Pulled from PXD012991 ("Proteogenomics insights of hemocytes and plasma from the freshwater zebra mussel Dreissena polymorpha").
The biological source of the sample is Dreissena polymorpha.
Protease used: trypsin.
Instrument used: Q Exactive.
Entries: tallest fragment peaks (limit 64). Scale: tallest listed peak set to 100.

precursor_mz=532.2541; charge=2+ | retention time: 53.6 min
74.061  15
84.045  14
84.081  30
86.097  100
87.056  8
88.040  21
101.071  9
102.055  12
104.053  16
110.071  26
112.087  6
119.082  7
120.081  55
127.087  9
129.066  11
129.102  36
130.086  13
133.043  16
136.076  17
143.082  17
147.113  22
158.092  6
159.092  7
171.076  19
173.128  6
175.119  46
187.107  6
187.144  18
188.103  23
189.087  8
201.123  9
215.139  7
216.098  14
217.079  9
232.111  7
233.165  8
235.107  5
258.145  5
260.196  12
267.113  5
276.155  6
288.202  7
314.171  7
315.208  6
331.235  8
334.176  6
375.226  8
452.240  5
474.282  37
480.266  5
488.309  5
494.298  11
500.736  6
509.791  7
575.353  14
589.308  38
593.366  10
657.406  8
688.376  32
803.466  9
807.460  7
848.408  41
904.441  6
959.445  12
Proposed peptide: NTC(+57.02)VDWLR
Certainty: 0.99
Modified residues: carbamidomethylation on C3; Elemental formula: C45H70N14O14S; Share of listed intensity explained: 42%; Cleavages seen: 6 of 7; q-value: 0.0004; Protein's organism: Dreissena polymorpha; Neutral mass: 1062.494 Da
Ion assignments: 74.061 (imm(T)) | 86.097 (imm(L/I)) | 87.056 (a1) | 88.040 (imm(D)) | 112.087 (imm(R-NH3)) | 133.043 (imm(C(cam))) | 158.092 (y1-NH3) | 159.092 (imm(W)) | 175.119 (y1) | 188.103 (a2) | 216.098 (b2) | 288.202 (y2) | 474.282 (y3) | 589.308 (y4) | 688.376 (y5) | 848.408 (y6)